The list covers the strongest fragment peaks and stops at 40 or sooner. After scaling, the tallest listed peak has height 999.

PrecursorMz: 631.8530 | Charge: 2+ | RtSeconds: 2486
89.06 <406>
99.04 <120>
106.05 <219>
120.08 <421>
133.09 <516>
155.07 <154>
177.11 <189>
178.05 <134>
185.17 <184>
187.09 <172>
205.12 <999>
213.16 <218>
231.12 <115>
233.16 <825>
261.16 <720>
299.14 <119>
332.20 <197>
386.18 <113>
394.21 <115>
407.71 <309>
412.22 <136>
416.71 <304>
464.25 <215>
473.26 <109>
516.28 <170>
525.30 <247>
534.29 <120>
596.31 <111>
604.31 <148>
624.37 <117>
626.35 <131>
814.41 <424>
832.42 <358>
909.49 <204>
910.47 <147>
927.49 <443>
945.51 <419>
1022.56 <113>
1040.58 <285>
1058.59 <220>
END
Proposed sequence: FLATTPNSLLVS - 0.99
Molecular formula: C58H95N13O18; Monoisotopic mass: 1261.6918 Da; Error: -0.3 ppm; Matched intensity: 64%; Bond coverage: 7 of 11; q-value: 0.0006; Measured neutral mass: 1261.691 Da; Termini: one end was not made by the enzyme; Order taken from the database: F1-L2, P6-S8
Ion assignments:
| m/z | ion |
|---|---|
| 106.05 | y1 +S |
| 205.12 | y2 +V |
| 261.16 | b2 +FL |
| 332.20 | b3 +A |
| 534.29 | b5 +TT |
| 832.42 | b8 +PNS |
| 945.51 | b9 +L |
| 1058.59 | b10 +L |
| 516.28 | b5-18 |
| 814.41 | b8-18 |
| 927.49 | b9-18 |
| 1040.58 | b10-18 |
| 233.16 | a2 |
| 185.17 | internal LV-28 |
| 213.16 | internal LV |
| 299.14 | internal PNS |
| 412.22 | internal PNSL |
| 525.30 | internal PNSLL |
| 624.37 | internal PNSLLV |
| 120.08 | imm. F |

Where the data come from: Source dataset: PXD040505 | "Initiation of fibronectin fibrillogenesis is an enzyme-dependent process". The analysed material came from Homo sapiens. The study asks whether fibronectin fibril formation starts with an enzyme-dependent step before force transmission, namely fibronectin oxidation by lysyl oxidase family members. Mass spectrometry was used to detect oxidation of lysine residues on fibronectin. Digest: trypsin. Fragmentation method: HCD.